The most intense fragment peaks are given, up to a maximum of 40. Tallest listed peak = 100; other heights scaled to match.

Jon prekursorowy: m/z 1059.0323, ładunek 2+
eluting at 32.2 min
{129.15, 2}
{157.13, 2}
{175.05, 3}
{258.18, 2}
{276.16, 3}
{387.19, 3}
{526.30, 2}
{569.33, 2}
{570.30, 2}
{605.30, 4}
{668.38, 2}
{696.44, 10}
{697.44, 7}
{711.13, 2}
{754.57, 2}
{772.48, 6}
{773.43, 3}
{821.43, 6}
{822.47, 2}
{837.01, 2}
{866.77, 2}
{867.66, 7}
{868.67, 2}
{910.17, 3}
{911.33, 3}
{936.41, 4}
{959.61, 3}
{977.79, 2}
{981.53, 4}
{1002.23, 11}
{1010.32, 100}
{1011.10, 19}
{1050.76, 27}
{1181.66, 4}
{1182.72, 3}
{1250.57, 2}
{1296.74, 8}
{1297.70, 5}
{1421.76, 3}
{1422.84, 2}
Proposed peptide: LARVENALNSIDSESNQEK
How sure: very high
Matched intensity: 27%; Bond coverage: 8 of 18; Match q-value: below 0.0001; Protein: Protein Shroom4 (Shroom4, Q1W617); Species: Mus musculus
Fragment ions: 129.15 y1-H2O; 157.13 a2; 258.18 y2-H2O; 276.16 y2; 387.19 y3-NH3; 569.33 b5; 605.30 y5; 821.43 y7; 822.47 y7 iso1; 867.66 b8; 868.67 b8 iso1; 936.41 y8; 981.53 b9; 1002.23 y18^2; 1181.66 b11; 1182.72 b11 iso1; 1250.57 y11; 1296.74 b12; 1297.70 b12 iso1

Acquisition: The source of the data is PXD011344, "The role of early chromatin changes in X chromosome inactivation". Taxonomy: Mus musculus. Sample conditions: strain: TX1072 female embryonic stem cell line or derived clone; material: embryonic stem cell nuclear extract; extract: anti-FLAG immunoprecipitation, on-bead digest. Protease: trypsin. Acquisition details: instrument Orbitrap Fusion, fragmentation HCD. The fragment scans are low resolution (about ±0.5 m/z).